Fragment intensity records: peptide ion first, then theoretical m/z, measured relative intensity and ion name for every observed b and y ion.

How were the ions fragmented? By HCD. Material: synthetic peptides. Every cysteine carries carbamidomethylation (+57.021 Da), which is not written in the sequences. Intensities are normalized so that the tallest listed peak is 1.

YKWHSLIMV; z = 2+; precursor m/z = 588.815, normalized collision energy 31
118.086 ... 0.25 = y1 / 249.127 ... 1.00 = y2 / 292.166 ... 0.08 = b2 /
351.672 ... 0.03 = b5++ / 362.211 ... 0.05 = y3 / 408.214 ... 0.31 = b6++ /
464.756 ... 0.62 = b7++ / 478.245 ... 0.06 = b3 / 530.276 ... 0.37 = b8++ /
615.304 ... 0.12 = b4 / 699.386 ... 0.03 = y6 / 702.336 ... 0.06 = b5 /
815.420 ... 0.35 = b6 / 885.465 ... 0.08 = y7 / 928.504 ... 0.66 = b7 /
1013.560 ... 0.03 = y8 / 1059.544 ... 0.13 = b8

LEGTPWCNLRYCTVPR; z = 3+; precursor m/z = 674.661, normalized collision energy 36
175.119 ... 0.11 = y1 / 186.124 ... 0.01 = y3++ / 243.134 ... 0.28 = b2 /
272.172 ... 0.14 = y2 / 300.155 ... 0.10 = b3 / 589.809 ... 0.03 = y9++ /
632.318 ... 0.03 = y5 / 669.824 ... 0.18 = y10++ / 762.864 ... 0.24 = y11++ /
795.382 ... 0.05 = y6 / 811.390 ... 1.00 = y12++ / 861.914 ... 0.03 = y13++ /
890.424 ... 0.66 = y14++ / 954.946 ... 0.19 = y15++

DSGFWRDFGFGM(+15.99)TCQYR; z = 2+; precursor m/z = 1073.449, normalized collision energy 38
175.119 ... 1.00 = y1 / 260.088 ... 0.34 = b3 / 338.182 ... 0.23 = y2 /
407.156 ... 0.25 = b4 / 466.241 ... 0.29 = y3 / 506.220 ... 0.07 = b8++ /
593.235 ... 0.22 = b5 / 626.271 ... 0.84 = y4 / 727.319 ... 0.41 = y5 /
749.337 ... 0.55 = b6 / 864.363 ... 0.56 = b7 / 1011.432 ... 0.36 = b8 /
1068.453 ... 0.22 = b9 / 1215.522 ... 0.21 = b10 / 1272.543 ... 0.29 = b11

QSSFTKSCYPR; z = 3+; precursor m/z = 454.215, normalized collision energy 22
175.119 ... 0.04 = y1 / 216.098 ... 0.07 = b2 / 218.121 ... 0.01 = y3++ /
272.172 ... 0.16 = y2 / 298.136 ... 0.01 = y4++ / 341.652 ... 0.05 = y5++ /
405.700 ... 0.22 = y6++ / 435.235 ... 0.44 = y3 / 456.224 ... 1.00 = y7++ /
529.758 ... 0.47 = y8++ / 573.274 ... 0.54 = y9++ / 595.266 ... 0.08 = y4 /
616.790 ... 0.26 = y10++ / 682.298 ... 0.20 = y5 / 810.393 ... 0.02 = y6

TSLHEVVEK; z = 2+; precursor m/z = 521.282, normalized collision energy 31
147.113 ... 0.91 = y1 / 189.087 ... 0.42 = b2 / 276.155 ... 0.45 = y2 /
370.701 ... 0.83 = y6++ / 375.224 ... 0.26 = y3 / 427.243 ... 0.89 = y7++ /
439.230 ... 0.24 = b4 / 448.230 ... 0.03 = b8++ / 470.759 ... 0.78 = y8++ /
474.292 ... 0.19 = y4 / 568.273 ... 0.62 = b5 / 603.335 ... 0.60 = y5 /
667.341 ... 0.73 = b6 / 740.394 ... 1.00 = y6 / 766.409 ... 0.57 = b7 /
853.478 ... 0.39 = y7 / 895.452 ... 0.53 = b8 / 940.510 ... 0.09 = y8

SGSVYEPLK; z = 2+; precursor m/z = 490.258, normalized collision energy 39
145.061 ... 0.31 = b2 / 147.113 ... 0.30 = y1 / 232.093 ... 0.17 = b3 /
260.197 ... 0.16 = y2 / 331.161 ... 0.01 = b4 / 357.250 ... 1.00 = y3 /
486.292 ... 0.07 = y4 / 649.356 ... 0.29 = y5 / 748.424 ... 0.06 = y6 /
835.456 ... 0.05 = y7 / 892.477 ... 0.02 = y8

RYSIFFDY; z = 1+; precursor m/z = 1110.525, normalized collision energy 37
182.081 ... 0.09 = y1 / 297.108 ... 0.22 = y2 / 320.172 ... 0.18 = b2 /
407.204 ... 0.18 = b3 / 520.288 ... 0.13 = b4 / 667.356 ... 0.19 = b5 /
814.425 ... 0.32 = b6 / 929.452 ... 1.00 = b7